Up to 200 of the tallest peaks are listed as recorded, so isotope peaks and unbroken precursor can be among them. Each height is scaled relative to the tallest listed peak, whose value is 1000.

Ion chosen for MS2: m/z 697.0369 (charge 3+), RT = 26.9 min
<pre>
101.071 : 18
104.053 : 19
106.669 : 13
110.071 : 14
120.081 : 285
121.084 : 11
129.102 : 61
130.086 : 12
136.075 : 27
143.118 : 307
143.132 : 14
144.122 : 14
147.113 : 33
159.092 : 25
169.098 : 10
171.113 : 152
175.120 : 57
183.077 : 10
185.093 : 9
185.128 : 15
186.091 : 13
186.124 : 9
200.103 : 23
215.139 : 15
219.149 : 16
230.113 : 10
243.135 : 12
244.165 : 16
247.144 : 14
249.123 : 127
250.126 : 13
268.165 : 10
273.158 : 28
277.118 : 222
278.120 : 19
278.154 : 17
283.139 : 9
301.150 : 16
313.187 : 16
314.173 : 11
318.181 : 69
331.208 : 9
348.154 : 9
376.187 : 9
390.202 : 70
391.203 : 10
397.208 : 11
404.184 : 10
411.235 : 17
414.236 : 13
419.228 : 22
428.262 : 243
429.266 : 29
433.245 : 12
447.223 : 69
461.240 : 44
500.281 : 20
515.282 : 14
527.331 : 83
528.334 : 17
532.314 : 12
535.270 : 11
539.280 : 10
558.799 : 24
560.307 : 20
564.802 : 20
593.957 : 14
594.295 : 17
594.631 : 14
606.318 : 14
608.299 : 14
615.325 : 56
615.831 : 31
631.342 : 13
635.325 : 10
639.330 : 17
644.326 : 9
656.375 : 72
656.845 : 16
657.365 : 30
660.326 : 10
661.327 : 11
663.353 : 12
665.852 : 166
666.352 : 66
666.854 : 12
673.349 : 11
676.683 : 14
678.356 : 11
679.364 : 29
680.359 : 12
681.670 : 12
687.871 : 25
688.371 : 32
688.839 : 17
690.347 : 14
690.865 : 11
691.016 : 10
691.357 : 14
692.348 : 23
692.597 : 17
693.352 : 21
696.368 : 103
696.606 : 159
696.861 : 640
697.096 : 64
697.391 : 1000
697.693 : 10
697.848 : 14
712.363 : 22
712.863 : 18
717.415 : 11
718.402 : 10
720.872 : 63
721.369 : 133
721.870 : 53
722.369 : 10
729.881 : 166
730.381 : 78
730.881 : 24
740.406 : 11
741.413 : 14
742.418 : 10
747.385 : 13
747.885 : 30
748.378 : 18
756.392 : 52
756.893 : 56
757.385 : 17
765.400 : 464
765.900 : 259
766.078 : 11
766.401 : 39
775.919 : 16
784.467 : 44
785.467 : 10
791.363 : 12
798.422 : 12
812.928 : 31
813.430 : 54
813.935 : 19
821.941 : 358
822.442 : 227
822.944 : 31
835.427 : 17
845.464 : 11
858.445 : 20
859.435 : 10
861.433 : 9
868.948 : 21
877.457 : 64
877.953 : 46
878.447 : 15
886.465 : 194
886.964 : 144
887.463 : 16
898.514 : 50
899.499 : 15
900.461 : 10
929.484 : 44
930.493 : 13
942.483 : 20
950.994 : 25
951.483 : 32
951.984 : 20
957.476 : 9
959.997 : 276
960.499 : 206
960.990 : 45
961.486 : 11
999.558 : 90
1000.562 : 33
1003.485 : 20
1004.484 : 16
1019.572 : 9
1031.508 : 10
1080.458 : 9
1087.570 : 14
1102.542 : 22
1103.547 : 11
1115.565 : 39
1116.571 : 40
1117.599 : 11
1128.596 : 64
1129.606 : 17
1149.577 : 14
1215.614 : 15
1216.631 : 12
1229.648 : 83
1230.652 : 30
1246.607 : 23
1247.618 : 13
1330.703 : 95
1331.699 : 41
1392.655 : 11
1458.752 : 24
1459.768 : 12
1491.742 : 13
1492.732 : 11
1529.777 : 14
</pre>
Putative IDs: {"AVFELAQTTETNKEVPGVR": "firm"}
PTMs: none | Molecular formula: C91H149N25O31 | Monoisotopic mass: 2088.0851 Da | Precursor error: +1.8 ppm | Bonds covered: 16 of 18 | Protein: DUF4340 domain-containing protein (Amuc_0006, B2UL64) | Position in protein: 335-353 | Measured neutral mass: 2088.089 Da | Residues whose order the peaks leave open: A1-V2, G17-V18
Peaks accounted for: 765.400 y14^2 | 821.941 y15^2 | 143.118 a2 | 120.081 imm. F | 959.997 y17^2 | 765.900 y14^2 M+1 | 428.262 y4 | 822.442 y15^2 M+1 | 277.118 int. FE | 960.499 y17^2 M+1 | 886.465 y16^2 | 729.881 y13^2 | 665.852 y12^2 | 171.113 b2 | 886.964 y16^2 M+1 | 721.369 y13-17^2 | 249.123 int. FE-28 | 1330.703 y12 | 999.558 y9 | 527.331 y5 | 1229.648 y11 | 730.381 y13^2 M+1 | 656.375 y6 | 390.202 int. FEL | 447.223 b4 | 318.181 b3 | 666.352 y12^2 M+1 | 1128.596 y10 | 877.457 y16-18^2 | 720.872 y13-18^2 | 175.120 y1 | 615.325 y11^2 | 756.893 y14-17^2 | 813.430 y15-17^2 | 721.870 y13-17^2 M+1 | 756.392 y14-18^2 | 898.514 y8 | 877.953 y16-18^2 M+1 | 461.240 int. FELA | 784.467 y7 | 1331.699 y12 M+1 | 766.401 y14^2 M+2 | 1000.562 y9 M+1 | 951.483 y17-17^2 | 615.831 y11^2 M+1 | 812.928 y15-18^2 | 822.944 y15^2 M+2 | 1230.652 y11 M+1 | 429.266 y4 M+1 | 950.994 y17-18^2 | 1458.752 y13 | 730.881 y13^2 M+2 | 200.103 int. AQ | 419.228 a4 | 500.281 y9^2 | 560.307 b5 | 951.984 y17-17^2 M+1 | 564.802 y10^2 | 813.935 y15-17^2 M+1 | 278.120 int. FE M+1 | 101.071 imm. Q | 528.334 y5 M+1 | 1129.606 y10 M+1 | 411.235 y4-17 | 313.187 int. LAQ | 301.150 int. AQT | 887.463 y16^2 M+2 | 656.845 y12-18^2 | 219.149 int. VF-28 | 215.139 int. EL-28 | 878.447 y16-18^2 M+2 | 185.128 int. LA | 606.318 y11-18^2 | 1529.777 y14 | 691.357 prec-17^3 | 247.144 int. VF | 144.122 a2 M+1 | 250.126 int. FE-28 M+1 | 631.342 b6 | 414.236 int. LAQT | 243.135 int. EL | 666.854 y12^2 M+2 | 532.314 a5 | 314.173 int. ELA | 121.084 imm. F M+1 | 722.369 y13-17^2 M+2 | 230.113 int. QT | 785.467 y7 M+1 | 391.203 int. FEL M+1 | 283.139 int. AQT-18 | 376.187 int. VFE | 331.208 y3

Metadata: The sample derives from Akkermansia muciniphila ATCC BAA-835. The study examines how the gut bacterium Akkermansia muciniphila MucT adapts at the proteome level to dietary proanthocyanidins, with attention to iron acquisition and xenosiderophore uptake. Cultures were grown in basal medium with cranberry PACs, grape skin PACs, urolithin A or a vehicle control, in triplicate, and harvested after 12 and 21 hours. Digestion was done with trypsin. The measurements used Orbitrap Exploris 480 as the mass spectrometer and HCD for fragmentation.